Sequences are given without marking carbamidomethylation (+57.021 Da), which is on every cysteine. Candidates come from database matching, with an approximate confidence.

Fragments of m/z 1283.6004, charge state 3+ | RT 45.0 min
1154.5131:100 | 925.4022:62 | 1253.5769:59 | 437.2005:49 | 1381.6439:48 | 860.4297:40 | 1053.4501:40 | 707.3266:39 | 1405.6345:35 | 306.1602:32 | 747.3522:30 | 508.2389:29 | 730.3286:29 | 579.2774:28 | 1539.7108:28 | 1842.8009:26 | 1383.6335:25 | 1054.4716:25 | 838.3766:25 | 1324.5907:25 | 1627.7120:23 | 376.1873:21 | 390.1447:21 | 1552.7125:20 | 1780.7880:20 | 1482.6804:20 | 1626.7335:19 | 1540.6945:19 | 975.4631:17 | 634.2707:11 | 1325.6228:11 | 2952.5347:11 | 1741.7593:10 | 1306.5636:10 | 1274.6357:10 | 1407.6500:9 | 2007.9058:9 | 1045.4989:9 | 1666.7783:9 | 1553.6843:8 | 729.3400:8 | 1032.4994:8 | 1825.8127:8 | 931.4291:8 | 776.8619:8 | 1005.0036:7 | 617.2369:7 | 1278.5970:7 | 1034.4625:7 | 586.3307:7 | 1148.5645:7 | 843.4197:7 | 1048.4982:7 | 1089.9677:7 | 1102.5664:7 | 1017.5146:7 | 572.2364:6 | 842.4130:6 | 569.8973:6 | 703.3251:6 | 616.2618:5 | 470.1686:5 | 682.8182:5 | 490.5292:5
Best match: SGMNPFLLDSEDVFIDLLTDSGTGAVTQSMQAAMMR, 0.99
Modified residues: none
Molecular formula: C163H262N42O57S4
Protein match: Tryptophanase (tnaA, Q8XB34)
Protein positions: 34-69
Organism: Escherichia coli
Observed mass: 3847.779 Da
Order not fixed by the main ion series: S1-N4, P5-F6, S10-D12, I15-D16, M35-R36
Identified fragments: 306.1602 [y2], 376.1873 [FID internal], 390.1447 [b4], 437.2005 [y3], 470.1686 [b5-NH3], 508.2389 [y4], 579.2774 [y5], 616.2618 [b6-H2O], 617.2369 [b6-NH3], 634.2707 [b6], 682.8182 [y13-NH3++], 707.3266 [y6], 729.3400 [b7-H2O], 730.3286 [b7-NH3], 747.3522 [b7], 838.3766 [y7], 842.4130 [b8-H2O], 843.4197 [b8-NH3], 860.4297 [b8], 925.4022 [y8], 975.4631 [b9], 1053.4501 [y9], 1154.5131 [y10], 1253.5769 [y11], 1306.5636 [b12], 1324.5907 [y12], 1381.6439 [y13], 1405.6345 [b13], 1482.6804 [y14], 1539.7108 [y15], 1552.7125 [b14], 1626.7335 [y16], 1741.7593 [y17], 1780.7880 [b16], 1825.8127 [y18-NH3], 1842.8009 [y18]

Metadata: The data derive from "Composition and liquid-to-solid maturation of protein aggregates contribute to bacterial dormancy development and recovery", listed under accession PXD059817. The sample derives from Escherichia coli. Recorded for this sample: material: cells; extract: insoluble protein aggregates (detergent-washed pellet). Proteins were subjected to digestion with trypsin. Instrument used: Q Exactive HF.